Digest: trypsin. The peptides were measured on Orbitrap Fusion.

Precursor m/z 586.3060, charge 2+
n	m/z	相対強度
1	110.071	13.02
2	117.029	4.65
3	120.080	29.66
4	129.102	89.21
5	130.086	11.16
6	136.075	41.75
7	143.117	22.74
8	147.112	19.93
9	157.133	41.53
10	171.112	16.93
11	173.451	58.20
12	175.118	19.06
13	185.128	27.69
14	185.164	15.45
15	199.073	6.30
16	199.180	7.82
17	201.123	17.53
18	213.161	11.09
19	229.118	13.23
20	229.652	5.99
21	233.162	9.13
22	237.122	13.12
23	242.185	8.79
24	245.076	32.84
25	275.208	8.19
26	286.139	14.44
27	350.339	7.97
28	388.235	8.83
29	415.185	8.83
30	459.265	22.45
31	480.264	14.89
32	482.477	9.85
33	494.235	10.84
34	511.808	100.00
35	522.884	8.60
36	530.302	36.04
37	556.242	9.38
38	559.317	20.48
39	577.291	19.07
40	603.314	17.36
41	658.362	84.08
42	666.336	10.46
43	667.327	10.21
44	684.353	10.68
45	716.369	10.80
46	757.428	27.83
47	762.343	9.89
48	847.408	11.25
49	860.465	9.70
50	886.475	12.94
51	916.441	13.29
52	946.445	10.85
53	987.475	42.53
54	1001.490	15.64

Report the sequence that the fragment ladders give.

The precursor sits at m/z 586.3060 with charge 2+, so the neutral mass is 1170.597 Da.

From a start of water plus a proton (19.018), the y ions read from the C-terminal end:
y1 175.118: +156.100 = R
y3 388.235: +213.117 = a mass that would fit G + R, or N + V
y4 459.265: +71.030 = A
y5 530.302: +71.037 = A
y6 658.362: +128.060 = Q
y7 757.428: +99.066 = V
y8 886.475: +129.047 = E
y9 1001.490: +115.015 = D
Last y ion to MH+: 170.11 = a mass that would fit A + V, or G + L/I

Start at 1.007 (a proton) and follow the b series from the N-terminus:
b2 171.112: +170.105 = a mass that would fit A + V, or G + L/I
b3 286.139: +115.027 = D
b4 415.185: +129.046 = E

From these steps alone: (170.105 Da)DEVQAA(213.117 Da)R.

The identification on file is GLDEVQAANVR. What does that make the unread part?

Gap 170.105 -> GL (170.106)
Gap 213.117 -> NV (213.111)
Total: 1170.599 Da calculated, 1170.597 Da from the precursor.

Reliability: 99%
Fragment ions:
143.117: a2
171.112: b2
175.118: y1
286.139: b3
388.235: y3
415.185: b4
459.265: y4
530.302: y5
577.291: p-H2O 2+
658.362: y6
757.428: y7
886.475: y8
1001.490: y9